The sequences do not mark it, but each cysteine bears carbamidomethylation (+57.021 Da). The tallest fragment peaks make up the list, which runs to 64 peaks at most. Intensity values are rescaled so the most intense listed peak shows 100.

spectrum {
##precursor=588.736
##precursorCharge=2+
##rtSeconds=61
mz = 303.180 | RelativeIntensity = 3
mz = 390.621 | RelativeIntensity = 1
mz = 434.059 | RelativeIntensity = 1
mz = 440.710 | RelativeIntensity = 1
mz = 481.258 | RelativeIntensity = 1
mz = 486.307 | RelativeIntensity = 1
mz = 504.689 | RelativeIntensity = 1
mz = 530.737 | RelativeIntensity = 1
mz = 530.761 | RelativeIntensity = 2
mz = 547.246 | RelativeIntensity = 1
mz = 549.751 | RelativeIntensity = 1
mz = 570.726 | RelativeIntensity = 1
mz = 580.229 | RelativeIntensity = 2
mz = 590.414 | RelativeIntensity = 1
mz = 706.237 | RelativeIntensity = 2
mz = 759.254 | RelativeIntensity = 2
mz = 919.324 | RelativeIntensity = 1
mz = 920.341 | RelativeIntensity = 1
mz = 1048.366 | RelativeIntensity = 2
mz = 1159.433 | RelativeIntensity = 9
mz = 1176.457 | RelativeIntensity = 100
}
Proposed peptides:
* KEY[+79.9663]EEDGAR (probable)
Mods: phosphorylation on Y3
Share of listed intensity explained: 81%
Bond coverage: 5 of 8
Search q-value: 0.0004
Source protein: Alpha-centractin (ACTR1A, P61163)
Residues: 361-369
Neutral mass: 1175.457 Da
Order not shown by the fragments: Y3-E4, G7-R9
Peak annotations:
m/z 303.180: y3
m/z 547.246: y5
m/z 580.229: p-NH3++
m/z 759.254: b5
m/z 919.324: y7
m/z 1048.366: y8
m/z 1176.457: p

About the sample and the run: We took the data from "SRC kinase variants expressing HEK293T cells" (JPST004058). In terms of species, the sample is from Homo sapiens. Sample details: strain: HEK293T; material: cell lysate; extract: TiO2 phosphopeptide enrichment. The proteins were cleaved with trypsin.